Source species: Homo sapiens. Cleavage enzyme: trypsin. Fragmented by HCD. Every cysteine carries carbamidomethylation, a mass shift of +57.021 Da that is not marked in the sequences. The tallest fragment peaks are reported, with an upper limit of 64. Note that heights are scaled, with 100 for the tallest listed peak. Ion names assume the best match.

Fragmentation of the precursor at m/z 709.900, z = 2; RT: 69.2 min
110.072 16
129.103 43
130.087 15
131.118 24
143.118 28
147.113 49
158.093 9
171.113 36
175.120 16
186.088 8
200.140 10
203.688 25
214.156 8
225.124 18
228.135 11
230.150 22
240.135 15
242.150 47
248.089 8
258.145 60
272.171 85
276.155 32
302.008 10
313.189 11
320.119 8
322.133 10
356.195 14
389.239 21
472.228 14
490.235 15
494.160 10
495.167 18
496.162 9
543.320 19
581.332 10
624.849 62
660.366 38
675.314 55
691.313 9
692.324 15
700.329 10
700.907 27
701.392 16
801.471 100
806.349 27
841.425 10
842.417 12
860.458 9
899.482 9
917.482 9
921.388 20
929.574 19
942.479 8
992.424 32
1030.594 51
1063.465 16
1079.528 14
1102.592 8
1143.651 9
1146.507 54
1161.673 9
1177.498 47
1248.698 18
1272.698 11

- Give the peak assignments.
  {"y1-H2O": 129.103, "y1-NH3": 130.087, "a2": 143.118, "y1": 147.113, "b2": 171.113, "a3": 230.150, "b3-H2O": 240.135, "b3": 258.145, "y2": 276.155, "y3": 389.239, "b5-H2O": 472.228, "b5": 490.235, "y10²⁺": 581.332, "y11²⁺": 624.849, "y12²⁺": 660.366, "p-H2O²⁺": 700.907, "p-NH3²⁺": 701.392, "y7": 801.471, "b9-H2O": 899.482, "b9": 917.482, "y8": 929.574, "b11": 1143.651, "y10": 1161.673, "y11": 1248.698, "b12": 1272.698}

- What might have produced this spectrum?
  VASMTKPTTIIEK [firm, 99%]

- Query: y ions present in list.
  y1, y2, y3, y7, y8, y10, y11 and y12.

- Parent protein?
  Fatty acid-binding protein, heart (FABP3, P05413), residues 33 to 45.

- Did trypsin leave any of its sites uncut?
  The peptide contains none.